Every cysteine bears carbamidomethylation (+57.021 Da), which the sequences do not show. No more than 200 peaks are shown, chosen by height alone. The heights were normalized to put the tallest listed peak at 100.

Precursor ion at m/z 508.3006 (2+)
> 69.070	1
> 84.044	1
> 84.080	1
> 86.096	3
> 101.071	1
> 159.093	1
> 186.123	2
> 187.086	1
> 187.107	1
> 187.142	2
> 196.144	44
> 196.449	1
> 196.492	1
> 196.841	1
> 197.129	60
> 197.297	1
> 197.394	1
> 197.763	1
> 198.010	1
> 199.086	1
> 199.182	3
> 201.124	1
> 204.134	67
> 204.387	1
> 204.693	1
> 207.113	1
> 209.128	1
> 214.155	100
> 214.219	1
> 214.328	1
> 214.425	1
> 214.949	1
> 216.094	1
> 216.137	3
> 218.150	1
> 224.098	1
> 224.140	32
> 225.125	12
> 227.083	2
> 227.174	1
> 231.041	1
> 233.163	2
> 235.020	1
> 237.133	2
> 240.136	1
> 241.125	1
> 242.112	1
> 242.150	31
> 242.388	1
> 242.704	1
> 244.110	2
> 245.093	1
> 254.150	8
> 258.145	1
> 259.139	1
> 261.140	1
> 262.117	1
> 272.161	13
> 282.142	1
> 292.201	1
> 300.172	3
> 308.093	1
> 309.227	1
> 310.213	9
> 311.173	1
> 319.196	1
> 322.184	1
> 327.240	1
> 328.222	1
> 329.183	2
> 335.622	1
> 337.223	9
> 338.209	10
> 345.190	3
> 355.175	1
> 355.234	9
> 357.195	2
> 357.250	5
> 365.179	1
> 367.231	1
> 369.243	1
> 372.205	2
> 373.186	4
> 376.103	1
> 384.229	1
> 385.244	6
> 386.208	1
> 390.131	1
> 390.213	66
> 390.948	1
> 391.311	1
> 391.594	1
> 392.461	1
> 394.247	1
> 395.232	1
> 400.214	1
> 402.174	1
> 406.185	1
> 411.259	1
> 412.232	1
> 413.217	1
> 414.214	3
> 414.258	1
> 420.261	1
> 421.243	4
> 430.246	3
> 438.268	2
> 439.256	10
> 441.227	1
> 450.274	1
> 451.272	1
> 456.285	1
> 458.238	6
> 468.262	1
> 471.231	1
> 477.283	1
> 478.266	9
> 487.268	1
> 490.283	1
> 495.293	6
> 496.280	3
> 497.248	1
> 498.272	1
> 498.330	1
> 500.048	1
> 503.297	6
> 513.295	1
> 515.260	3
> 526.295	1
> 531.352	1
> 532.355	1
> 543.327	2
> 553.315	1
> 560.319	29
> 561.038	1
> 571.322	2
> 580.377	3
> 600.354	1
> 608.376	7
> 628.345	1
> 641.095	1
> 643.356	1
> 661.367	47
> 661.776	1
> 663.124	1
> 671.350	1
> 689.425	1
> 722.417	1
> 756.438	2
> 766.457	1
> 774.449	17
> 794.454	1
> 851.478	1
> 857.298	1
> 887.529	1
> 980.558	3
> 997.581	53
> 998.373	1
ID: QLITGLWGK (secure, 99%)
Modifications: none; Monoisotopic mass: 1014.5862 Da; Cleavages seen: 7 of 8; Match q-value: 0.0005; Observed mass: 1014.587 Da
Peaks accounted for:
m/z 84.044: Imm-Q-NH3
m/z 84.080: Imm-K-NH3
m/z 86.096: Imm-L/I
m/z 101.071: a1
m/z 159.093: Imm-W
m/z 186.123: y2-H2O
m/z 187.107: y2-NH3
m/z 199.182: internal-LI-CO
m/z 204.134: y2
m/z 214.155: a2
m/z 224.140: b2-H2O
m/z 225.125: b2-NH3
m/z 227.174: internal-LI
m/z 242.150: b2
m/z 244.110: internal-WG
m/z 254.150: internal-ITG-H2O
m/z 272.161: internal-ITG
m/z 300.172: internal-LW
m/z 310.213: internal-LIT-H2O
m/z 322.184: y6-H2O²⁺
m/z 327.240: a3
m/z 328.222: internal-LIT
m/z 337.223: b3-H2O
m/z 338.209: b3-NH3
m/z 355.234: b3
m/z 372.205: y3-H2O
m/z 373.186: y3-NH3
m/z 385.244: internal-LITG
m/z 390.213: y3
m/z 414.214: internal-GLWG
m/z 438.268: b4-H2O
m/z 439.256: b4-NH3
m/z 456.285: b4
m/z 458.238: internal-TGLW
m/z 495.293: b5-H2O
m/z 496.280: b5-NH3
m/z 503.297: y4
m/z 560.319: y5
m/z 608.376: b6-H2O
m/z 643.356: y6-H2O
m/z 661.367: y6
m/z 756.438: y7-H2O
m/z 774.449: y7
m/z 794.454: b7-H2O
m/z 851.478: b8-H2O
m/z 887.529: y8

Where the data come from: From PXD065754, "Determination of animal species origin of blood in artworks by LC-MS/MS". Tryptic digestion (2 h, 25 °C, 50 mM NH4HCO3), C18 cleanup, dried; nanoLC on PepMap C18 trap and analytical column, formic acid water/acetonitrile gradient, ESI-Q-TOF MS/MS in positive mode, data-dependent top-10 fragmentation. Conditions of this sample: extract: tryptic peptide digest. Proteolysis: trypsin. Tandem mass spectra were obtained on timsTOF HT.